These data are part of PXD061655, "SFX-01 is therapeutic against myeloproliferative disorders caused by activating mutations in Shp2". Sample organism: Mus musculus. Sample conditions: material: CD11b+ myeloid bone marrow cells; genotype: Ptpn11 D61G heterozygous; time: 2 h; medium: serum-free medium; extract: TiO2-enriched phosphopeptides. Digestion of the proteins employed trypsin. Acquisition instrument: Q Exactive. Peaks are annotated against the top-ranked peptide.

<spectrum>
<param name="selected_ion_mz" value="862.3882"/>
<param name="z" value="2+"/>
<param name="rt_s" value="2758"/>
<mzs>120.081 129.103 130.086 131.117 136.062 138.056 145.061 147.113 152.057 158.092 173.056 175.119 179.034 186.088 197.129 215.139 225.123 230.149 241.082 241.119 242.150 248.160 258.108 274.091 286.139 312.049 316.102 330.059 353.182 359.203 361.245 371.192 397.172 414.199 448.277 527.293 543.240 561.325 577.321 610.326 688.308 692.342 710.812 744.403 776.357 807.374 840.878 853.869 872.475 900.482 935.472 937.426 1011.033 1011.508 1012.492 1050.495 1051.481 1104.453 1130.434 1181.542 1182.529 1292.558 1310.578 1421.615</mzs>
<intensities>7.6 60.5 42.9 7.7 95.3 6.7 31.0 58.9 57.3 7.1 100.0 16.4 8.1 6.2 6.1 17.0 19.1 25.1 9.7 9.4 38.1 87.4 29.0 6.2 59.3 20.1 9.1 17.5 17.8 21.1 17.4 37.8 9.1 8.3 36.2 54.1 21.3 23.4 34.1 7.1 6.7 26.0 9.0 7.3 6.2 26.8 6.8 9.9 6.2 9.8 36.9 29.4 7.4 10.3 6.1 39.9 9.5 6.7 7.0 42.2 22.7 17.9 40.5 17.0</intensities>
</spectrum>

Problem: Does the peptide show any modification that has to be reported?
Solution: Yes. Reportable: carbamylation on the N-terminus.

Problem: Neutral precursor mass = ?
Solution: Evaluating 2 × (m/z − 1.00728) gives 1722.762 Da.

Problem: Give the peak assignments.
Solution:
* 147.113 = y1 +K
* 248.160 = y2 +T
* 361.245 = y3 +L
* 448.277 = y4 +S
* 577.321 = y5 +E
* 692.342 = y6 +D
* 807.374 = y7 +D
* 935.472 = y8 +K
* 1050.495 = y9 +D
* 1181.542 = y10 +M
* 1310.578 = y11 +E
* 776.357 = y13++ +LQ
* 173.056 = b1 +[Carbamyl]-E
* 286.139 = b2 +L
* 414.199 = b3 +Q
* 543.240 = b4 +E
* 129.103 = y1-H2O
* 130.086 = y1-NH3
* 230.149 = y2-H2O
* 1292.558 = y11-H2O
* 1421.615 = y12-NH3
* 710.812 = y12-H2O++
* 397.172 = b3-NH3
* 1130.434 = b9-NH3
* 145.061 = a1
* 853.869 = parent-NH3++
* 197.129 = LT-H2O internal
* 215.139 = LT internal
* 242.150 = LQ internal
* 258.108 = QE internal
* 353.182 = LQE-H2O internal
* 371.192 = LQE internal

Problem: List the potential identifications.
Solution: [Carbamyl]-ELQEMDKDDESLTK
P(correct): 90%

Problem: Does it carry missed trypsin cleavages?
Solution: 1, C-terminal to K7.